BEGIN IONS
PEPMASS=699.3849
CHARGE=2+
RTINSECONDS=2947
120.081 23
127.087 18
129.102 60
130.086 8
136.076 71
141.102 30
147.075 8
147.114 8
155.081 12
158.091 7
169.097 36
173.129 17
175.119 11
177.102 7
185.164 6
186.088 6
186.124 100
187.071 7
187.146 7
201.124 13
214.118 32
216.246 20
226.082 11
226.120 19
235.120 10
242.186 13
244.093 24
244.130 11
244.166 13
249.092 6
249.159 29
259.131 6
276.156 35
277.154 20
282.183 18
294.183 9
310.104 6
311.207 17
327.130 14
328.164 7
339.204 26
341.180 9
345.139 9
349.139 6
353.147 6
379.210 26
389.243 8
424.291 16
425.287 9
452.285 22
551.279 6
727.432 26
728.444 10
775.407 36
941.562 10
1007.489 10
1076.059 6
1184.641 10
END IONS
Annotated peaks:
186.124  a2
214.118  b2
226.120  int. GPA
259.131  y2-NH3
276.156  y2
282.183  int. PAL
327.130  int. NET-H2O
328.164  b3
339.204  int. IGPA
345.139  int. NET
389.243  y3
727.432  y7
941.562  y9
1184.641  y11
Assignment: NVNETIGPALIKE
Posterior probability: 99%
Chemical formula: C61H104N16O21
Precursor error: -0.7 ppm
Intensity explained: 31%
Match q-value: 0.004
Precursor neutral mass: 1396.755 Da
Specificity: one end was not made by the enzyme
Residues whose order the peaks leave open: N1-V2, T5-I6, G7-L10, K12-E13

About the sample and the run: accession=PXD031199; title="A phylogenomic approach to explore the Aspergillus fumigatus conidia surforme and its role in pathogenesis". Trypsin shaving of the conidial surface of four Aspergillus species (A. fumigatus, A. fischeri, A. oerlinghausenensis, A. lentulus) in resting and swollen (4 h germinated) conidia. The aim is to find surface proteins unique to A. fumigatus. Three biological replicates per species. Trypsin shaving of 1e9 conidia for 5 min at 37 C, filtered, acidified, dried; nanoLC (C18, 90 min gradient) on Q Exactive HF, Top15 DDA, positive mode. Recorded for this sample: material: conidial surface peptides (trypsin shaving); medium: potato dextrose agar. The proteins underwent trypsin digestion. Mass spectrometer used: Q Exactive HF.